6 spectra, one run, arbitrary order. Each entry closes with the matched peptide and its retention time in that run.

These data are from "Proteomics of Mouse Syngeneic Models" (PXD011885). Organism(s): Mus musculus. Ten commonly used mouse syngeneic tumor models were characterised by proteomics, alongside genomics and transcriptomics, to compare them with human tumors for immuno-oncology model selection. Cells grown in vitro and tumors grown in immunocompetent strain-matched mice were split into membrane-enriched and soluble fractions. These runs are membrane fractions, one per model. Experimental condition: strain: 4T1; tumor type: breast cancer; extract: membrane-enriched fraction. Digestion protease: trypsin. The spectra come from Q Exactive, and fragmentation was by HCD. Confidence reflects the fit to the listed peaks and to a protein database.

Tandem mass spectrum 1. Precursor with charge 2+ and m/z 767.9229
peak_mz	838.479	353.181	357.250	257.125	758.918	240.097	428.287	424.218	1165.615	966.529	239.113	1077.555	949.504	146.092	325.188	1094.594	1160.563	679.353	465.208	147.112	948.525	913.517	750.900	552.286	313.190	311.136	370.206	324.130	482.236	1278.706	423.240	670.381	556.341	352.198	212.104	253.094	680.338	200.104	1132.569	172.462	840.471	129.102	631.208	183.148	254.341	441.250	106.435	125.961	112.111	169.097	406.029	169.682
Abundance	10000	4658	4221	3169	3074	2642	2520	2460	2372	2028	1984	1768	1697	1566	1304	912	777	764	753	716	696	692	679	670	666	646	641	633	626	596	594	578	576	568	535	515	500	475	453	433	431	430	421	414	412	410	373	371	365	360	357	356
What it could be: {"QQLAQQPANGAAPLK": 0.99}
Fragment assignments: y1 at 147.112; y3 at 357.250; y4 at 428.287; y6 at 556.341; y7 at 670.381; y9 at 838.479; y10 at 966.529; y11 at 1094.594; y12 at 1165.615; y13 at 1278.706; b2 at 257.125; b3 at 370.206; b4 at 441.250; y1-H2O at 129.102; y10-NH3 at 949.504; y11-NH3 at 1077.555; b2-H2O at 239.113; b2-NH3 at 240.097; b3-H2O at 352.198; b3-NH3 at 353.181; b4-H2O at 423.240; b4-NH3 at 424.218; b5-NH3 at 552.286; b6-H2O at 679.353; b6-NH3 at 680.338; b12-H2O at 1160.563; prec-H2O(2+) at 758.918; int PA at 169.097; int AQ at 200.104; int PANGAA at 482.236
Recorded at 51.3 min

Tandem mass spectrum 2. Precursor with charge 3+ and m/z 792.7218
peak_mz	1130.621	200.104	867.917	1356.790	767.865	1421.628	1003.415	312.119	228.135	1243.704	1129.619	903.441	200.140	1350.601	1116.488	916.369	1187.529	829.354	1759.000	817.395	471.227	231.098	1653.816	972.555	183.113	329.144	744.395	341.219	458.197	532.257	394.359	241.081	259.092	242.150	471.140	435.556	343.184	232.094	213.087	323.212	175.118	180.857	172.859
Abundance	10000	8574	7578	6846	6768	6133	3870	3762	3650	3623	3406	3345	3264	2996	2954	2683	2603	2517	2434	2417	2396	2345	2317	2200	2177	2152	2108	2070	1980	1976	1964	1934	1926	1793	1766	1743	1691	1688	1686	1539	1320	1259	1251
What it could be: {"EEAQLATVLAYALSSHC[Carbamidomethyl]PEMR": 0.99}
Fragment assignments: y1 at 175.118; y4 at 532.257; y6 at 829.354; y7 at 916.369; y8 at 1003.415; y9 at 1116.488; y10 at 1187.529; y11 at 1350.601; y12 at 1421.628; y13(2+) at 767.865; y14(2+) at 817.395; y15(2+) at 867.917; y16(2+) at 903.441; b2 at 259.092; b4 at 458.197; b2-H2O at 241.081; b3-H2O at 312.119; a2 at 231.098; int AQ at 200.104; int QL at 242.150; int EAQ at 329.144
Recorded at 122.7 min

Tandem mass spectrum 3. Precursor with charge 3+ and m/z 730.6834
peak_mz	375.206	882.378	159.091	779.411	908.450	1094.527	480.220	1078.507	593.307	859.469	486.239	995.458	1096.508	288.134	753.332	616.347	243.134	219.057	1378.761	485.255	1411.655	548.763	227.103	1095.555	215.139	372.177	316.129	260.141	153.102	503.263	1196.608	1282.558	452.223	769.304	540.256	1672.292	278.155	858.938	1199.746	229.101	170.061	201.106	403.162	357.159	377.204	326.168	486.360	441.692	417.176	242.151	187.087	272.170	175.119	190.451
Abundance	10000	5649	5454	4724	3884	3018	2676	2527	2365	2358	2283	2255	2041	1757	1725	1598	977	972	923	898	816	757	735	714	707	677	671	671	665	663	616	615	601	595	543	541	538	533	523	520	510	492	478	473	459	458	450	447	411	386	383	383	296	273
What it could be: {"INDHIC[Carbamidomethyl]EITWEYLQPMK": 0.99}
Fragment assignments: y2 at 278.155; y3 at 375.206; y4 at 503.263; y5 at 616.347; y6 at 779.411; y7 at 908.450; y8 at 1094.527; b4 at 480.220; b5 at 593.307; b6 at 753.332; b7 at 882.378; b7(2+) at 441.692; b8 at 995.458; b9 at 1096.508; b9(2+) at 548.763; y2-H2O at 260.141; y4-H2O at 485.255; y4-NH3 at 486.239; b9-H2O at 1078.507; a4 at 452.223; int PM-CO at 201.106; int IT at 215.139; int PM at 229.101; int LQ at 242.151; int EI at 243.134; int TW at 288.134; int WE at 316.129; int QPM at 357.159; int IC[Carbamidomethyl]E at 403.162; int TWE at 417.176; Imm-W at 159.091
Recorded at 107.6 min

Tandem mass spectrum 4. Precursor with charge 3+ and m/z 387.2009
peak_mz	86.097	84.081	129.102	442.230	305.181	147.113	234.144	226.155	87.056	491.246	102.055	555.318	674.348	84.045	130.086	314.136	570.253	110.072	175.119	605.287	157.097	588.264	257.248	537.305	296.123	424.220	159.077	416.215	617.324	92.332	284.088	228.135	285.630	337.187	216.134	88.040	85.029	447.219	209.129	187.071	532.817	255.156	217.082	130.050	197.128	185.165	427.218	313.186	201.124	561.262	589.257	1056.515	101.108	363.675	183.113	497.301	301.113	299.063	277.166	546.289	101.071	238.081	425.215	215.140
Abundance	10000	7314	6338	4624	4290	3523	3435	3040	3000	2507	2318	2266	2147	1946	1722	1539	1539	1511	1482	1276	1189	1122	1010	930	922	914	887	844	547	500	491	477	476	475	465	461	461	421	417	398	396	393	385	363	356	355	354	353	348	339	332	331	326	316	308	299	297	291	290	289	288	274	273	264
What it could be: {"KPSELNGEASK": 0.90}
Fragment assignments: y1 at 147.113; y2 at 234.144; y3 at 305.181; y5 at 491.246; y6 at 605.287; b2 at 226.155; b3 at 313.186; b3(2+) at 157.097; b4 at 442.230; b5 at 555.318; y1-H2O at 129.102; y1-NH3 at 130.086; y2-H2O at 216.134; y4-H2O at 416.215; y6-NH3 at 588.264; b2-NH3 at 209.129; b5-H2O at 537.305; a1 at 101.108; int AS at 159.077; int GE at 187.071; int SE at 217.082; int LN at 228.135; int PSE-H2O at 296.123; int NGE at 301.113; int PSE at 314.136; int PSEL at 427.218; Imm-E-H2O at 84.045; Imm-K-NH3 at 84.081; Imm-L/I at 86.097; Imm-N at 87.056; Imm-E at 102.055
Recorded at 23.1 min

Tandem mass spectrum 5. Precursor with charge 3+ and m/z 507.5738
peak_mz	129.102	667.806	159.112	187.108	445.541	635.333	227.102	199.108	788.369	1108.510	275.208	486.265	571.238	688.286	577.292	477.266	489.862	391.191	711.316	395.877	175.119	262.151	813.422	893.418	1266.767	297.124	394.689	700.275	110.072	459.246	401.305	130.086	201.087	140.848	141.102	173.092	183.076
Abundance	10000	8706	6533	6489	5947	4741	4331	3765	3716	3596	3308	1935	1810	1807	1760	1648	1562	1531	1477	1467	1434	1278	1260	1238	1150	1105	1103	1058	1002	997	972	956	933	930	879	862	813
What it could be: {"VSPESQEEGTSDKK": 0.99}
Fragment assignments: y2 at 275.208; y4 at 477.266; y6 at 635.333; y8 at 893.418; y10 at 1108.510; y12(2+) at 667.806; y12(3+) at 445.541; y13(2+) at 711.316; b2 at 187.108; y1-H2O at 129.102; y1-NH3 at 130.086; a2 at 159.112; int PE-CO at 199.108; int PE at 227.102; int PESQE at 571.238; int PESQEE at 700.275
Recorded at 24.3 min

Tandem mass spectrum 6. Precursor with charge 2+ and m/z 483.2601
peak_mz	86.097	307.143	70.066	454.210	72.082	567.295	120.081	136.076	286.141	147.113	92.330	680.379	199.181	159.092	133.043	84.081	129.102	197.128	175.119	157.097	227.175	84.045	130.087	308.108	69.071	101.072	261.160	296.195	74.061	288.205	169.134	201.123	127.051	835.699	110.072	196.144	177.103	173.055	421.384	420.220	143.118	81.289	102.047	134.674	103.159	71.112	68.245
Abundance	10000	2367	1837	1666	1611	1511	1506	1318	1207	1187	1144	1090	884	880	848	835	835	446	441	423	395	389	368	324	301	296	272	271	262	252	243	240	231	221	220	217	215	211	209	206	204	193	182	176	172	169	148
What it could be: {"GDILLFC[Carbamidomethyl]K": 0.99}
Fragment assignments: y1 at 147.113; y2 at 307.143; y3 at 454.210; y4 at 567.295; y5 at 680.379; b2 at 173.055; b3 at 286.141; y1-H2O at 129.102; y1-NH3 at 130.087; int IL-CO at 199.181; int IL at 227.175; int LF at 261.160; int FC[Carbamidomethyl] at 308.108; Imm-K-NH3 at 84.081; Imm-L/I at 86.097; Imm-F at 120.081; Imm-C(cam) at 133.043
Recorded at 84.7 min